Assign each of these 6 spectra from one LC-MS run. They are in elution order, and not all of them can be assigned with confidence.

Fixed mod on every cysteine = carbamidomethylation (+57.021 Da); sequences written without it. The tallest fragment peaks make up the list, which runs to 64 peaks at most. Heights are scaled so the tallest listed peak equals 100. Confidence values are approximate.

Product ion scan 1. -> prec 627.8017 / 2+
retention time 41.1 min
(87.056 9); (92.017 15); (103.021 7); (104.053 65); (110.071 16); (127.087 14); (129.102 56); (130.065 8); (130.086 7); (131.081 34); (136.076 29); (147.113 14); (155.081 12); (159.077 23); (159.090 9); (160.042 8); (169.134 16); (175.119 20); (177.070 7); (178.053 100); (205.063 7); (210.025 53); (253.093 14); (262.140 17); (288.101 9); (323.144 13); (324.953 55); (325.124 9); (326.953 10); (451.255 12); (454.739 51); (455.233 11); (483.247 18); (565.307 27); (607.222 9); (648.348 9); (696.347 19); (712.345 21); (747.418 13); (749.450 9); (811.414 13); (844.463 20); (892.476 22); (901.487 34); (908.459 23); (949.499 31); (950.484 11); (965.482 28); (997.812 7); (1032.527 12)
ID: SAMGPVM(+15.99)NYLR (confidence 99%)
Modifications: oxidation on M7 | Chemical formula: C53H87N15O16S2
Peak labels:
  87.056 imm. N
  104.053 imm. M
  131.081 a2
  136.076 imm. Y
  159.077 b2
  175.119 y1
  454.739 y7++
  483.247 y8++
  565.307 y4
  648.348 y5-CH4SO
  712.345 y5
  747.418 y6-CH4SO
  811.414 y6
  844.463 y7-CH4SO
  901.487 y8-CH4SO
  908.459 y7
  965.482 y8
  1032.527 y9-CH4SO

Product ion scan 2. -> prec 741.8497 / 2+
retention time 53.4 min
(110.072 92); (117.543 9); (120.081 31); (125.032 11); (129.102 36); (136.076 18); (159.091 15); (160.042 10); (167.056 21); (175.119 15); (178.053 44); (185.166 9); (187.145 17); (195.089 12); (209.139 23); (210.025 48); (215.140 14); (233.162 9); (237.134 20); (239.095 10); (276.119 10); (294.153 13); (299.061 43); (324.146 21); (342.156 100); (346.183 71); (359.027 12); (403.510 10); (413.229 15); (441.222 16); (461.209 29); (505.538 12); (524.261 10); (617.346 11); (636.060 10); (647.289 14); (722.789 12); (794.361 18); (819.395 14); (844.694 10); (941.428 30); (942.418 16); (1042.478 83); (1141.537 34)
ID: FGHVTFFWN(+0.98)GNR (confidence 99%)
Modifications: deamidation on N9 | Chemical formula: C71H91N19O17
Peak labels:
  110.072 imm. H
  120.081 imm. F
  159.091 imm. W
  175.119 y1
  195.089 internal GH
  209.139 internal HV-CO
  237.134 internal HV
  294.153 internal GHV
  324.146 b3-H2O
  342.156 b3
  346.183 y3
  413.229 a4
  441.222 b4
  461.209 y4
  524.261 b5-H2O
  647.289 y5
  794.361 y6
  941.428 y7
  1042.478 y8
  1141.537 y9

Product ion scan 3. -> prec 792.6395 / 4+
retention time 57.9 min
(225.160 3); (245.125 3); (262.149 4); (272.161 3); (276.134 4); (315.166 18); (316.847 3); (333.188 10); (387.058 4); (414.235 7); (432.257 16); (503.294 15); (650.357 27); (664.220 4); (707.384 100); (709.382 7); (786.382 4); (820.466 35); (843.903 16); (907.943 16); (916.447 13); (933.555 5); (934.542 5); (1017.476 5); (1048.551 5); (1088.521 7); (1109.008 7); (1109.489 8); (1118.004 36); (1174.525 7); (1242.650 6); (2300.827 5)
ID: SQVVKEGYTIHGNTGDQW(+31.99)SDLLGFAVASR (confidence 85%); alternatively something else (confidence 15%)
Modifications: dioxidation on W18 | Chemical formula: C138H211N39O47
Peak labels:
  245.125 y2-NH3
  262.149 y2
  276.134 internal GFA
  315.166 b3
  333.188 y3
  414.235 b4
  432.257 y4
  503.294 y5
  650.357 y6
  707.384 y7
  786.382 b15++
  820.466 y8
  843.903 b16++
  907.943 b17++
  933.555 y9
  1088.521 y20++
  1109.008 b20-H2O++
  1109.489 b20-NH3++
  1118.004 b20++
  1174.525 b21++
  1242.650 b11

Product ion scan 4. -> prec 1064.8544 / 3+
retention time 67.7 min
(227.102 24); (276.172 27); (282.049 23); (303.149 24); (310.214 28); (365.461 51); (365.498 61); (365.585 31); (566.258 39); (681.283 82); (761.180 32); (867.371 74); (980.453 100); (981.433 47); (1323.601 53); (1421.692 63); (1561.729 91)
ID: FKPLAGTDEASLDSEPLVENVLWN(+0.98)GNM(+15.99)TK (confidence 90%)
Modifications: deamidation on N24 and oxidation on M27 | Chemical formula: C140H218N34O49S
Peak labels:
  227.102 internal EP
  276.172 b2
  310.214 internal PLV
  566.258 y5
  681.283 y6
  867.371 y7
  980.453 y8
  1421.692 y12
  1561.729 b15

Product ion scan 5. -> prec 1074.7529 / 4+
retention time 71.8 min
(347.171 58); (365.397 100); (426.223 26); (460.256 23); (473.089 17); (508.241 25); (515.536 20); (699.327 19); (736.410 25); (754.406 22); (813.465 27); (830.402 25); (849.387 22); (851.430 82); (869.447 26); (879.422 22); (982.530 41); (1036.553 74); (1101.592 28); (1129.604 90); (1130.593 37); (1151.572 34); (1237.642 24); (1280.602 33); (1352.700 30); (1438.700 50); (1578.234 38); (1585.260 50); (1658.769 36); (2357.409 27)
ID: AFQLYDSGIFDGSCGTQLDHGVVAVGYGTEN(+0.98)GKDYWIVR (confidence 90%)
Modifications: deamidation on N31 | Chemical formula: C192H279N49O62S
Peak labels:
  347.171 b3
  426.223 y6++
  460.256 b4
  736.410 y5
  851.430 y6
  879.422 y15++
  1036.553 y8
  1151.572 y9
  1280.602 y10
  1438.700 y12
  1658.769 y14

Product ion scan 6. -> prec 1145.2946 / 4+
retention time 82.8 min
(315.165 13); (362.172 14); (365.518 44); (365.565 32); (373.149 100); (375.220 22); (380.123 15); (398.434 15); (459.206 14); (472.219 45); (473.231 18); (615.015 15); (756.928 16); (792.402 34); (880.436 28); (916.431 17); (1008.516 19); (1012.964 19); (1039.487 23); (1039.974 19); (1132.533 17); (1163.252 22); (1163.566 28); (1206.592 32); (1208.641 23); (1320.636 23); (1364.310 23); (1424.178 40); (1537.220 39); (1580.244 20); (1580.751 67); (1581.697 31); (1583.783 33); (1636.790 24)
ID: DAWVFDIDETLLSNIEYYKANGYGSEPYDSIKYNEVVEK as its M+1 isotope (confidence 55%); alternatively something else (confidence 45%)
Peak labels:
  315.165 internal LSN
  373.149 b3
  375.220 y3
  459.206 internal IDET
  472.219 b4
  792.402 y13++
  880.436 y7
  1008.516 y8
  1208.641 y10
  1424.178 b25-H2O++
  1537.220 b27-H2O++
  1580.244 y27++
  1580.751 y27++ isotope
  1583.783 y13
  1636.790 y28++

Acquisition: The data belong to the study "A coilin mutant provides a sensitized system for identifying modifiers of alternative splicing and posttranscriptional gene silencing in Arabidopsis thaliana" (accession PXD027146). The sample was obtained from Arabidopsis thaliana. Sample details: strain: Col-0; material: seedlings; time: 2 weeks old. Proteins were subjected to digestion with trypsin. Data were collected with HCD fragmentation on Q Exactive.